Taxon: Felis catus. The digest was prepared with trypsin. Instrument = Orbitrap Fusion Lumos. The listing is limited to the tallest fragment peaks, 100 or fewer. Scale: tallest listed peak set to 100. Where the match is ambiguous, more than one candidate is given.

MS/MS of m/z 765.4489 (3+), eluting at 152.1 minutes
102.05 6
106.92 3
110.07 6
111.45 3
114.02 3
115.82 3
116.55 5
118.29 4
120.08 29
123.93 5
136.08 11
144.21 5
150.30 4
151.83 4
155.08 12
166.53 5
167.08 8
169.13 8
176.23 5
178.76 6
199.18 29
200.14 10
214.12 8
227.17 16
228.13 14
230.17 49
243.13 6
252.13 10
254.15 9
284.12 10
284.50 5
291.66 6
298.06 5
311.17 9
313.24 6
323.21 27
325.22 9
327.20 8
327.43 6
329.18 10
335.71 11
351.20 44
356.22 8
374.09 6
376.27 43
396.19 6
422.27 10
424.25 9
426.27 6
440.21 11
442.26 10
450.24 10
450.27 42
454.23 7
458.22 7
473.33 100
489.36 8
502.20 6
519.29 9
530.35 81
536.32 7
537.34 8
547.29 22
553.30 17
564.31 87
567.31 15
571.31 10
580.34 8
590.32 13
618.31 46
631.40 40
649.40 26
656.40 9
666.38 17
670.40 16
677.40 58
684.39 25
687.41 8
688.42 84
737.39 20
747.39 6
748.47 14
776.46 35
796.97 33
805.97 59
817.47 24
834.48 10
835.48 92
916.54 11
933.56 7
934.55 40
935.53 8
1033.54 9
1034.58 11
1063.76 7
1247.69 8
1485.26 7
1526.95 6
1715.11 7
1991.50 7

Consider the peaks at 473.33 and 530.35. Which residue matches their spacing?
The two peaks differ by 57.02; this matches glycine (G), residue mass 57.02.

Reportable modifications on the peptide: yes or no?
Yes, the peptide bears a TMT 6/10/11-plex tag on K21.

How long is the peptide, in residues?
Number of residues: 21.

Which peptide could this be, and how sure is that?
LLETAGVPPGVVNIVFGTGPK[+229.1629] (confidence 99%)

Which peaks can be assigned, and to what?
376.27: y1 | 473.33: y2 | 530.35: y3 | 631.40: y4 | 688.42: y5 | 835.48: y6 | 934.55: y7 | 805.97: y14++ | 227.17: b2 | 356.22: b3 | 684.39: b7 | 1034.58: b11 | 1247.69: b13 | 670.40: y5-H2O | 335.71: y5-H2O++ | 817.47: y6-H2O | 916.54: y7-H2O | 796.97: y14-H2O++ | 567.31: b6-H2O | 666.38: b7-H2O | 199.18: a2 | 656.40: a7 | 155.08: PG internal | 200.14: NI-CO internal | 214.12: VN internal | 228.13: NI internal | 243.13: LE internal | 252.13: PPG internal | 254.15: GVP internal | 327.20: VNI internal | 329.18: TAGV internal | 351.20: GVPP internal | 426.27: VVNI internal | 450.27: PPGVV internal | 564.31: PPGVVN internal | 580.34: PGVVNI internal | 102.05: immonium E | 120.08: immonium F | 230.17: tag ion

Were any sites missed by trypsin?
Missed cleavages: none.

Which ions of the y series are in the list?
y1, y2, y3, y4, y5, y6, y7 and y14.

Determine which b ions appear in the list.
b2, b3, b7, b11 and b13.